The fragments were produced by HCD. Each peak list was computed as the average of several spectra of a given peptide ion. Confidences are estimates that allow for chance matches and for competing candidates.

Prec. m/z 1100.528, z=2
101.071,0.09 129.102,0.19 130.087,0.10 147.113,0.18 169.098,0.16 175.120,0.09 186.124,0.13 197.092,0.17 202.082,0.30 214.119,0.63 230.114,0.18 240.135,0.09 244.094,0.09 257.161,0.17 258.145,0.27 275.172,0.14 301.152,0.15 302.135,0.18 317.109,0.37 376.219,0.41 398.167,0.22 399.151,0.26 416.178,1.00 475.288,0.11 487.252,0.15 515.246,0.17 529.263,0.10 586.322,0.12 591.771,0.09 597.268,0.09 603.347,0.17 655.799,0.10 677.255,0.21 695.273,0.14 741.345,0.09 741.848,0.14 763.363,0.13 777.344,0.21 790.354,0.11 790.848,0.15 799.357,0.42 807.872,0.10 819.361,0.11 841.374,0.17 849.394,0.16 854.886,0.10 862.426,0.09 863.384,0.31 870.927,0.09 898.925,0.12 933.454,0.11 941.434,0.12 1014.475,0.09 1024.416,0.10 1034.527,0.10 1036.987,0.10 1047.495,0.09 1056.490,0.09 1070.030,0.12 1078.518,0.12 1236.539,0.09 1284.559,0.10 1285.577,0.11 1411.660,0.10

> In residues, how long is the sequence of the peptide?
20 residues.

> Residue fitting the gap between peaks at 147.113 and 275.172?
For a gap of 128.059, the match is glutamine (Q), with residue mass 128.059.

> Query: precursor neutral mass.
2199.041 Da, the result of (m/z minus 1.00728) times 2.

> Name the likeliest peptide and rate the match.
VNSDVLTVSTVNSQDQVTQK, carrying a potassium ion in place of a proton (+37.956 Da) at an undetermined site
Probability: 0.99
Alternatives: -

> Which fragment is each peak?
147.113 = y1 | 275.172 = y2 | 376.219 = y3 | 475.288 = y4 | 603.347 = y5 | 1285.577 = y11 | 214.119 = b2 | 301.152 = b3 | 416.178 = b4 | 515.246 = b5 | 129.102 = y1-H2O | 130.087 = y1-NH3 | 257.161 = y2-H2O | 258.145 = y2-NH3 | 586.322 = y5-NH3 | 197.092 = b2-NH3 | 398.167 = b4-H2O | 399.151 = b4-NH3 | 186.124 = a2 | 487.252 = a5 | 202.082 = internal-NS | 230.114 = internal-TQ | 302.135 = internal-SDV | 317.109 = internal-NSD | 101.071 = Q immonium

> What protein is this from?
DNA-binding protein Fis (fis, P0A6R3), residues 6 to 25.